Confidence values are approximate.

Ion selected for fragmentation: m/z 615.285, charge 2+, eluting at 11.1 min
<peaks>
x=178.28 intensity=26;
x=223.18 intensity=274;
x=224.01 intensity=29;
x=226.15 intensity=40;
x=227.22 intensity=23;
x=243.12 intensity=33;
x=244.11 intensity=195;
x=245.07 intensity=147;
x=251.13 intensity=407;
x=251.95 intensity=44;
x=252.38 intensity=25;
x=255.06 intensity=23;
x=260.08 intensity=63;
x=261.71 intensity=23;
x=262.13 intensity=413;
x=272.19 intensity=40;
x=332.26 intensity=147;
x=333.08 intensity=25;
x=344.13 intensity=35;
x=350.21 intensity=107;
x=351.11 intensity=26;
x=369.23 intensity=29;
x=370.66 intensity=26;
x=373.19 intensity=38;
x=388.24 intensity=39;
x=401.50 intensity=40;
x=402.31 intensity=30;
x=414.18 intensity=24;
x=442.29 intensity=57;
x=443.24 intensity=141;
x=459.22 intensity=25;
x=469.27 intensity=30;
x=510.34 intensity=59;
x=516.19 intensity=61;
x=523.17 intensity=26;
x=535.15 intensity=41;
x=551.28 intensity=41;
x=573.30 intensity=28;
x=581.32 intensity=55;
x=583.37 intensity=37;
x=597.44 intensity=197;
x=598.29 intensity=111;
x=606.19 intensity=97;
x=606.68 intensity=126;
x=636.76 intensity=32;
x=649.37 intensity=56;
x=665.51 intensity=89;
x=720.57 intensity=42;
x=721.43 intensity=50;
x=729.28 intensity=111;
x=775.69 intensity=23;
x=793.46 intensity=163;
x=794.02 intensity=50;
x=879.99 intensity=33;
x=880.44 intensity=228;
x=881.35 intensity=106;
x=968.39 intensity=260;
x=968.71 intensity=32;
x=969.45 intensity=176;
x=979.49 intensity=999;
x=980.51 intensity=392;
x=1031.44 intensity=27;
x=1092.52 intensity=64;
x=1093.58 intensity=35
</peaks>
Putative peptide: HIVC[Carbamidomethyl]ANTGDSR (0.99)
Elemental formula: C48H80N18O18S
Calculated monoisotopic mass: 1228.5619 Da
Bonds covered: 7 of 10
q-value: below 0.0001
Species: Prymnesium parvum
Neutral mass: 1228.555 Da
Identified fragments:
mz,ion
223.18,a2
244.11,y2-18
251.13,b2
262.13,y2
332.26,b3-18
350.21,b3
351.11,b3 13C
510.34,b4
535.15,y5
581.32,b5
606.19,prec-18^2
649.37,y6
880.44,y8
881.35,y8 13C
968.39,b9
979.49,y9
980.51,y9 13C
1092.52,y10
1093.58,y10 13C

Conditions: The sample analysed here came from Prymnesium parvum. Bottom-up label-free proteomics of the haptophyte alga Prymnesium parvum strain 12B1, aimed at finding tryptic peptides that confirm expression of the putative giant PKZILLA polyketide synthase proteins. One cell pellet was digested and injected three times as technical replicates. Recorded for this sample: strain: 12B1; material: lyophilized cell pellet; extract: tryptic peptides (urea/SDS lysate). The peptides come from proteins digested with trypsin. Instrument: Orbitrap Fusion; fragmentation: CID. Fragment m/z values are accurate only to about 0.5.